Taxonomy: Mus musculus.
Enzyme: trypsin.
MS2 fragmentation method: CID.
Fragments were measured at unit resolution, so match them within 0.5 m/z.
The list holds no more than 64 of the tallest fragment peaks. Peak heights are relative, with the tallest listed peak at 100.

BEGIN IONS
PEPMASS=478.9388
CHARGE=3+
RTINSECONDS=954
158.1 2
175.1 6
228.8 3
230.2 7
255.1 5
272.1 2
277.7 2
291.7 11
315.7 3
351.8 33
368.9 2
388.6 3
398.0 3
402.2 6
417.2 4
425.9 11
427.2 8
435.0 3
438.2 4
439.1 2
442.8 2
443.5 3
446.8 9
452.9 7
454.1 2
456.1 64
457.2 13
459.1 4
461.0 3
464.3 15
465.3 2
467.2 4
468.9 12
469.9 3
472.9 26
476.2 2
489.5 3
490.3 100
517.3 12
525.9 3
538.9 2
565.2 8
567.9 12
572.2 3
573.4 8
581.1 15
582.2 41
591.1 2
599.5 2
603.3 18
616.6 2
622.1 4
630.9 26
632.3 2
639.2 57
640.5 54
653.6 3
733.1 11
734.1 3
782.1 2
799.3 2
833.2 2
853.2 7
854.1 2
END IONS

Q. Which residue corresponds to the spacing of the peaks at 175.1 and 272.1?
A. Here the gap is 97.0, a match for proline (P) with its residue mass of 97.1.

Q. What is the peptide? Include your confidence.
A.
  (tmt)-PVRPGGGEPSPR: 99%

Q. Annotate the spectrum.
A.
m/z 175.1: y1 +R
m/z 272.1: y2 +P
m/z 456.1: y4 +PS
m/z 853.2: y9
m/z 427.2: y9²⁺
m/z 291.7: b3²⁺ +(tmt)-PVR
m/z 490.3: b8²⁺
m/z 630.9: b11²⁺ +PSP
m/z 565.2: b3-NH3
m/z 425.9: b7²⁺ or b2
m/z 582.2: b3 or b10²⁺
m/z 472.9: precursor-H2O³⁺
m/z 457.2: y4 iso1
m/z 854.1: y9 iso1

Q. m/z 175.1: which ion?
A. m/z 175.1: y1, the last residue (R), charge 1+.

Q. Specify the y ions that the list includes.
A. y1, y2, y4 and y9.

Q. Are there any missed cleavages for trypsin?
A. The peptide contains none.

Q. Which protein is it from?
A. Proline-rich coiled-coil 2B (Prrc2b, F8WHT3), residues 1454 to 1465.